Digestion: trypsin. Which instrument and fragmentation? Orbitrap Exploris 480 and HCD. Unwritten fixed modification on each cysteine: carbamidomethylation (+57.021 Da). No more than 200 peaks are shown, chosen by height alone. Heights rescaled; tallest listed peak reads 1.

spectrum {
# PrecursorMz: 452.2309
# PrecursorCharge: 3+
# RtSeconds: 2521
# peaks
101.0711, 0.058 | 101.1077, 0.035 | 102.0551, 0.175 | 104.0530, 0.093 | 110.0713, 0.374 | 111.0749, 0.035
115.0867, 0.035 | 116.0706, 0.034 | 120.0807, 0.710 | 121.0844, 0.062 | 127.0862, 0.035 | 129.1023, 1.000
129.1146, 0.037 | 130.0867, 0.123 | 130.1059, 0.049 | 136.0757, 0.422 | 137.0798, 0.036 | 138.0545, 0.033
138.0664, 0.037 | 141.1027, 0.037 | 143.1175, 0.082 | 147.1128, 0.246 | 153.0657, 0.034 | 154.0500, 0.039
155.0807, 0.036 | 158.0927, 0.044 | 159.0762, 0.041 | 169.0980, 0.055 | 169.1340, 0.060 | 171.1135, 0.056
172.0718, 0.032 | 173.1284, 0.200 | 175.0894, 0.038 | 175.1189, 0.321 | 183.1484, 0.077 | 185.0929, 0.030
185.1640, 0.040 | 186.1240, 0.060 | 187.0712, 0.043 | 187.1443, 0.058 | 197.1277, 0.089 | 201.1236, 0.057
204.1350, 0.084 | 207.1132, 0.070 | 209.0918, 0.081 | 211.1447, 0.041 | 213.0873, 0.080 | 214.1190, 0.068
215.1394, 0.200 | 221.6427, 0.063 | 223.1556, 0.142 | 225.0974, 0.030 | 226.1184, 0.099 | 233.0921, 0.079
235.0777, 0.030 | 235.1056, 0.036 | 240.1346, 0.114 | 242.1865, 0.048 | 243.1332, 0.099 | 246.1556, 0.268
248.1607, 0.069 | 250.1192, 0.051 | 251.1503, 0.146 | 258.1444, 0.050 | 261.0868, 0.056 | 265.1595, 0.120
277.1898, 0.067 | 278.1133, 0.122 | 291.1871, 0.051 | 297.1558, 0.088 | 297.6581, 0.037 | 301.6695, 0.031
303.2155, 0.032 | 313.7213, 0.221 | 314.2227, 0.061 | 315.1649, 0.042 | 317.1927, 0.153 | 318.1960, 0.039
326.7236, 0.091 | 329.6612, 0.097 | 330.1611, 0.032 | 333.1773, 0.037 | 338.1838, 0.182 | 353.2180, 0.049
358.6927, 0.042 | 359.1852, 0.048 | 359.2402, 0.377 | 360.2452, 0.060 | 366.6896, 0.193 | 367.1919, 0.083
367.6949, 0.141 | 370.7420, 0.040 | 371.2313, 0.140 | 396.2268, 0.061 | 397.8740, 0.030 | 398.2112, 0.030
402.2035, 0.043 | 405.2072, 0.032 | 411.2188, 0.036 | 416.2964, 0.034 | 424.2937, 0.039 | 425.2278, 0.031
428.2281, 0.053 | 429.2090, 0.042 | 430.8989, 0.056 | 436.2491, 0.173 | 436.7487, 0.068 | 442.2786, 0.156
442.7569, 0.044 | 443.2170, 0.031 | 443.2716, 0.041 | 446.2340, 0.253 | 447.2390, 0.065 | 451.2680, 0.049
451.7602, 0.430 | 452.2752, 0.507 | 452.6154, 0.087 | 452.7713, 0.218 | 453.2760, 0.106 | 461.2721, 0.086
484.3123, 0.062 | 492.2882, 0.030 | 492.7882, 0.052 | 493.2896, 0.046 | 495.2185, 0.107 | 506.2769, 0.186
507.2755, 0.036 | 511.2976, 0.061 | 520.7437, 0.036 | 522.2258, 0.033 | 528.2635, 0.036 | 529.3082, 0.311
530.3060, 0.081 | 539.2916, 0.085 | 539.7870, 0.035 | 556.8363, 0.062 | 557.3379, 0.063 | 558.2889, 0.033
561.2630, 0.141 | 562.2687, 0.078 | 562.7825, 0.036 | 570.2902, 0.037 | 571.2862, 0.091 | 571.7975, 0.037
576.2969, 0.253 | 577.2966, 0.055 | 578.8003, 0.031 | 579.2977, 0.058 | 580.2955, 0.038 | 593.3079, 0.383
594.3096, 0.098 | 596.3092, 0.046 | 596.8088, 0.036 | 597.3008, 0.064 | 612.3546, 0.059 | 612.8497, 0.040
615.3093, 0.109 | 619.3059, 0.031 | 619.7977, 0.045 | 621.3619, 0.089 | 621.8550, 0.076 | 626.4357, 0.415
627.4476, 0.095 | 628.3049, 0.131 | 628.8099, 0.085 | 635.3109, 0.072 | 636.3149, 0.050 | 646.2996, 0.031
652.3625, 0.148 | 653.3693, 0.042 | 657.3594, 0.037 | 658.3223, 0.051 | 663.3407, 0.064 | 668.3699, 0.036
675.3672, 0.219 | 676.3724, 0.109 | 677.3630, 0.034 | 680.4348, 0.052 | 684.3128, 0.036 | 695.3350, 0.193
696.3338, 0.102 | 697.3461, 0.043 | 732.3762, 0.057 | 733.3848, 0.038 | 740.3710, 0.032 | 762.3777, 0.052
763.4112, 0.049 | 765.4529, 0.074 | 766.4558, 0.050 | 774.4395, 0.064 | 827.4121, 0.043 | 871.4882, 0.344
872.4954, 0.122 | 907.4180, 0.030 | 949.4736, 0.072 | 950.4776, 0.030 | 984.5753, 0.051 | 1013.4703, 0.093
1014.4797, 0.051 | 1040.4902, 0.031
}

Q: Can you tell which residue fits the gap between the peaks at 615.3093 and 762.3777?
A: With a residue mass of 147.0684, phenylalanine (F) matches the gap of 147.0684.

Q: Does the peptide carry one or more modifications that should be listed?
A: Yes, it has oxidation on M9.

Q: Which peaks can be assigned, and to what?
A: 175.1189 y1, 246.1556 y2, 359.2402 y3, 506.2769 y4, 593.3079 y5, 297.1558 y5(2+), 740.3710 y6, 827.4121 y7, 1013.4703 y9, 571.2862 y10(2+), 628.3049 y11(2+), 214.1190 b2, 615.3093 b6, 762.3777 b7, 158.0927 y1-NH3, 442.2786 y4-CH4SO, 529.3082 y5-CH4SO, 265.1595 y5-CH4SO(2+), 676.3724 y6-CH4SO, 763.4112 y7-CH4SO, 949.4736 y9-CH4SO, 539.2916 y10-CH4SO(2+), 596.3092 y11-CH4SO(2+), 619.3059 y11-H2O(2+), 619.7977 y11-NH3(2+), 597.3008 b6-H2O, 186.1240 a2, 430.8989 p-CH4SO(3+), 315.1649 int. KGE, 429.2090 int. NKGE, 101.1077 immonium K, 102.0551 immonium E, 104.0530 immonium M, 120.0807 immonium F, 129.1146 immonium R, 121.0844 immonium F M+1, 297.6581 y5(2+) M+1, 360.2452 y3 M+1, 507.2755 y4 M+1, 594.3096 y5 M+1, 596.8088 y11-CH4SO(2+) M+1, 628.8099 y11(2+) M+1, 950.4776 y9-CH4SO M+1, 1014.4797 y9 M+1

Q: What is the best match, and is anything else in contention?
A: VNKGESFSM[+15.9949]LAR (0.99)
Likely also present: IEKLPVVDKEGK, charge 3, m/z 452.27; its peaks: 147.1128 y1, 204.1350 y2, 243.1332 b2, 333.1773 y3, 371.2313 b3, 461.2721 y4, 484.3123 b4, 576.2969 y5, 675.3672 y6, 680.4348 b6, 774.4395 y7, 871.4882 y8, 984.5753 y9